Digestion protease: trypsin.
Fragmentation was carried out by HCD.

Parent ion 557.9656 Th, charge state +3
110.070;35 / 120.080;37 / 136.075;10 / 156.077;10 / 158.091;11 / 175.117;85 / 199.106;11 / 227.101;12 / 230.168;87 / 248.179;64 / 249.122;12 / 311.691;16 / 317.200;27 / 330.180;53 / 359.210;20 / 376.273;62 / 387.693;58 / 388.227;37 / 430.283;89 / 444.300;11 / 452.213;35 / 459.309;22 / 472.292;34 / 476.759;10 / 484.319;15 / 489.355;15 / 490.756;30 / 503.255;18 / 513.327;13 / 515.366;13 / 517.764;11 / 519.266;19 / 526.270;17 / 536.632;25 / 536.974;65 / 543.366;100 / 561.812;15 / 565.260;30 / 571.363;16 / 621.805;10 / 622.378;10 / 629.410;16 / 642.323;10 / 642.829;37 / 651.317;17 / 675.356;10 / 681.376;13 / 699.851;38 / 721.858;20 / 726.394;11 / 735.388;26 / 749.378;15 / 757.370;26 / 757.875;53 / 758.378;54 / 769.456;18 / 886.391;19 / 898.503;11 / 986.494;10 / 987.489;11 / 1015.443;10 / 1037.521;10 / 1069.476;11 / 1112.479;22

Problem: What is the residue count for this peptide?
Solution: 12 amino acid residues.

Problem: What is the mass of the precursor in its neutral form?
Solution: 1670.875 Da; that is (m/z − 1.00728) times 3.

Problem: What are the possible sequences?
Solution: [+229.1629]-SLLPEEDRDNVR
Estimated confidence: firm, 99%

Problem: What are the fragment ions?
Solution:
158.091	y(1)-NH3
175.117	y(1)
199.106	internal PE-CO
227.101	internal PE
230.168	intact tag
317.200	b(1)
330.180	y(5)++
387.693	y(6)++
388.227	y(3)
430.283	b(2)
452.213	y(7)++
503.255	y(4)
515.366	a(3)
543.366	b(3)
565.260	y(9)++
621.805	y(10)++
642.323	y(5)-NH3
642.829	b(9)++
699.851	b(10)++
749.378	b(11)++
769.456	b(5)
886.391	y(7)-NH3
898.503	b(6)
1015.443	y(8)-NH3
1112.479	y(9)-NH3

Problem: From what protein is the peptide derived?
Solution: FHF complex subunit HOOK-interacting protein 1B (Fhip1b, Q3U2I3, Mus musculus), residues 596 to 607.

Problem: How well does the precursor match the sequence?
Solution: The calculated m/z equals 557.9670; accordingly, the error equals -2.4 ppm.

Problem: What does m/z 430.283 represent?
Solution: The ion observed at m/z 430.283 is b(2). It represents the first 2 residues (SL), charge 1+.